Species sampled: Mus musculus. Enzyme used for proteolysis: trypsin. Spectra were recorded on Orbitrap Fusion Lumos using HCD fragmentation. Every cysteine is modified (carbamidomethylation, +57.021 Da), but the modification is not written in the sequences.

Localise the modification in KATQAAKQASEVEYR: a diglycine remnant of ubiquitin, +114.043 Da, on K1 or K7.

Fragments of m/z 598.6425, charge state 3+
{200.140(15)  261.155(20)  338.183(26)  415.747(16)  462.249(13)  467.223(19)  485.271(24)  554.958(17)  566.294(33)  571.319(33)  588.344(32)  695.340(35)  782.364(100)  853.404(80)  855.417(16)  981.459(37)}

The modification lies on K7, hence KATQAAK(gg)QASEVEYR. Compatible with b2+ at 200.140 and b6+ at 571.319: K7. Not compatible: K1.

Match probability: 0.98
Peak annotations:
y2+ +YR	338.183
y3+ +E	467.223
y4+ +V	566.294
y5+ +E	695.340
y6+ +S	782.364
y7+ +A	853.404
y8+ +Q	981.459
b2+ +KA	200.140
b6+	571.319
b8-H2O++	462.249